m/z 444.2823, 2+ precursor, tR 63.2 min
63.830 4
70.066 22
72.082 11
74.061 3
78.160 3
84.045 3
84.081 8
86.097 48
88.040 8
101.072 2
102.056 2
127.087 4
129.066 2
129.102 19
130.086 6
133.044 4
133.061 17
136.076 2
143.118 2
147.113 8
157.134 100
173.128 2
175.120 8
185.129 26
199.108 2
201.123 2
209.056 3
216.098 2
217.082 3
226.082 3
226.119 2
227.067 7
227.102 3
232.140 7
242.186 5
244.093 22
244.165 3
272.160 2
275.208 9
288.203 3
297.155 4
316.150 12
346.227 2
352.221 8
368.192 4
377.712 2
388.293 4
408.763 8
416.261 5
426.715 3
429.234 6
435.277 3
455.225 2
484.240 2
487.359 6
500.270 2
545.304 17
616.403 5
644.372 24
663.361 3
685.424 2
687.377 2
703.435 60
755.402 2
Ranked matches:
1) AISEVLKK: 99%
Modified residues: none
Explained intensity: 64%
Measured neutral mass: 886.550 Da
Order taken from the database: none
What each peak is:
63.830 4 ?
70.066 22 ?
72.082 11 V immonium
74.061 3 ?
78.160 3 ?
84.045 3 E-18 immonium
84.081 8 K-17 immonium
86.097 48 L/I immonium
88.040 8 ?
101.072 2 ?
102.056 2 E immonium
127.087 4 ?
129.066 2 ?
129.102 19 y1-18
130.086 6 y1-17
133.044 4 ?
133.061 17 ?
136.076 2 ?
143.118 2 ?
147.113 8 y1
157.134 100 a2
173.128 2 int(IS-28)
175.120 8 ?
185.129 26 b2
199.108 2 ?
201.123 2 int(IS)
209.056 3 ?
216.098 2 ?
217.082 3 int(SE)
226.082 3 ?
226.119 2 ?
227.067 7 ?
227.102 3 ?
232.140 7 ?
242.186 5 int(LK)
244.093 22 ?
244.165 3 a3
272.160 2 b3
275.208 9 y2
288.203 3 ?
297.155 4 ?
316.150 12 int(SEV)
346.227 2 ?
352.221 8 y6^2+
368.192 4 ?
377.712 2 ?
388.293 4 y3
408.763 8 y7^2+
416.261 5 ?
426.715 3 ?
429.234 6 int(ISEV)
435.277 3 precursor-18^2+
455.225 2 ?
484.240 2 ?
487.359 6 y4
500.270 2 b5
545.304 17 ?
616.403 5 y5
644.372 24 ?
663.361 3 ?
685.424 2 y6-18
687.377 2 ?
703.435 60 y6
755.402 2 ?

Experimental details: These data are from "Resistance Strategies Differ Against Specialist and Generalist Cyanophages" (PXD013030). The sample: organism: Synechococcus; treatment: cyanophage infection. The peptides result from digestion with trypsin. Fragment spectra were generated by HCD and measured on Q Exactive.